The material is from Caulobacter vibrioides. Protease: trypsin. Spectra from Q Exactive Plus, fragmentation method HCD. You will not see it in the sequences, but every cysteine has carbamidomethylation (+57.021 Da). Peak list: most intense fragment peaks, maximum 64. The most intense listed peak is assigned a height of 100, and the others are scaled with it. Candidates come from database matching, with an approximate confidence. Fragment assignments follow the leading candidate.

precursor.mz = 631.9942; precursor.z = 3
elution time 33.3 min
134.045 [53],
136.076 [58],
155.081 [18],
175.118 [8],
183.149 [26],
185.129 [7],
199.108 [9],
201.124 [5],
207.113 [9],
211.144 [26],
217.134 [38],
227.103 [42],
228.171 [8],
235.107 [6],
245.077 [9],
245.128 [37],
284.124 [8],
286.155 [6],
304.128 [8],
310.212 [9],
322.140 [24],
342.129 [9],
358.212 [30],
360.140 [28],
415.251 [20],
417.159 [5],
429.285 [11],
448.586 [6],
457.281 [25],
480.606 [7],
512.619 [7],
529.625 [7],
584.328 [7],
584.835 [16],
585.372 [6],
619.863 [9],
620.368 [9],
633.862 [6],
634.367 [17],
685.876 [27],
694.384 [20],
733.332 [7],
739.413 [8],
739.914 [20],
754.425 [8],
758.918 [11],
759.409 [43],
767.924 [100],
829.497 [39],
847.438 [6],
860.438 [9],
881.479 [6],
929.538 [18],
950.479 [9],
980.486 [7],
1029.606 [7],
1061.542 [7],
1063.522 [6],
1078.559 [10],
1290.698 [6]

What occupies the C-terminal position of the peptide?
That is aspartate (D).

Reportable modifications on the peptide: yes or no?
No reportable modification.

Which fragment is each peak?
134.045 → y1
155.081 → GP internal
183.149 → PI-28 internal
199.108 → PE-28 internal
211.144 → PI internal
217.134 → a2
227.103 → PE internal
228.171 → VK internal
245.077 → y2-18
245.128 → b2
284.124 → GPE internal
310.212 → PIV internal
342.129 → y3-18
358.212 → b3
360.140 → y3
417.159 → y4
429.285 → a4
457.281 → b4
584.328 → b10(2+)
585.372 → b5
633.862 → b11(2+)
739.413 → b13(2+)
758.918 → b14-18(2+)
759.409 → b14-17(2+)
767.924 → b14(2+)
980.486 → y9

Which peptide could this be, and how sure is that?
FPIVKEEAPRVPNGPED
Probability correct: 0.99

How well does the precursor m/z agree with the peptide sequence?
The mass error is -1.3 ppm, as the calculated m/z is 631.9950.